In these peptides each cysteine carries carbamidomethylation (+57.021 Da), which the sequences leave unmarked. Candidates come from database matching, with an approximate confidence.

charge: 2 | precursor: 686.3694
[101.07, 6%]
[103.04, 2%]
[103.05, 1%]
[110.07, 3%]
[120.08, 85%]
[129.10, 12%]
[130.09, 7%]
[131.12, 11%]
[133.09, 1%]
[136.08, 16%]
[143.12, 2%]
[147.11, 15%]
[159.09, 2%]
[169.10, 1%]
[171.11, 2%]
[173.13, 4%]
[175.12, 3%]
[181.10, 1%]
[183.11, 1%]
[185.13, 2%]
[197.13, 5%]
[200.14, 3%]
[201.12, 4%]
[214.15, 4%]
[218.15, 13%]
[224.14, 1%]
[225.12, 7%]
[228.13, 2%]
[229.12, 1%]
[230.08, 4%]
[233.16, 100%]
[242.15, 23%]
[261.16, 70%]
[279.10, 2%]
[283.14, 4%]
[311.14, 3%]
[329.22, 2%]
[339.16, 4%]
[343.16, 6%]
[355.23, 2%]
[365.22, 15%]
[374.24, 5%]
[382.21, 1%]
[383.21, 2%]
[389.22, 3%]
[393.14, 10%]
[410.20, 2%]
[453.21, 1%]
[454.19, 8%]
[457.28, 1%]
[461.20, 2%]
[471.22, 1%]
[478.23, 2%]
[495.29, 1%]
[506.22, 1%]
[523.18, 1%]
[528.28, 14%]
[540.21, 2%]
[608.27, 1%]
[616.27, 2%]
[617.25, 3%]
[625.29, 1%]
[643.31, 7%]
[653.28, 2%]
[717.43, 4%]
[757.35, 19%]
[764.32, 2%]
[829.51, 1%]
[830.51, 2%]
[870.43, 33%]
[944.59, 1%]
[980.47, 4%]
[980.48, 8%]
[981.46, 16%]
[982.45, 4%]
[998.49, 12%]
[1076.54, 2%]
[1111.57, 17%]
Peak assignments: [(147.11, "y1 +K"), (218.15, "y2 +A"), (365.22, "y3 +F"), (528.28, "y4 +Y"), (643.31, "y5 +D"), (757.35, "y6 +N"), (870.43, "y7 +L"), (998.49, "y8 +Q"), (1111.57, "y9 +L"), (261.16, "b2 +LF"), (374.24, "b3 +L"), (129.10, "y1-18"), (130.09, "y1-17"), (200.14, "y2-18"), (201.12, "y2-17"), (625.29, "y5-18"), (980.48, "y8-18"), (981.46, "y8-17"), (233.16, "a2"), (214.15, "LQ-28 internal"), (228.13, "LN internal"), (230.08, "ND internal"), (242.15, "LQ internal"), (279.10, "DY internal"), (283.14, "YF-28 internal"), (311.14, "YF internal"), (343.16, "LND internal"), (355.23, "LQL internal"), (389.22, "FLQ internal"), (393.14, "NDY internal"), (471.22, "QLND internal"), (506.22, "LNDY internal"), (540.21, "NDYF internal"), (101.07, "immonium Q"), (120.08, "immonium F"), (136.08, "immonium Y")]
Suggested sequence: LFLQLNDYFAK 99%
Modified residues: none
Elemental formula: C67H98N14O17
Calculated mass: 1370.7234 Da
Precursor error: +0.6 ppm
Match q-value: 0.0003
Observed mass: 1370.724 Da
Residues the ladder does not order: L1-F2

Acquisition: The digesting enzyme was trypsin. Which instrument? Q Exactive. Note that fragments of known charge are reported as if singly charged.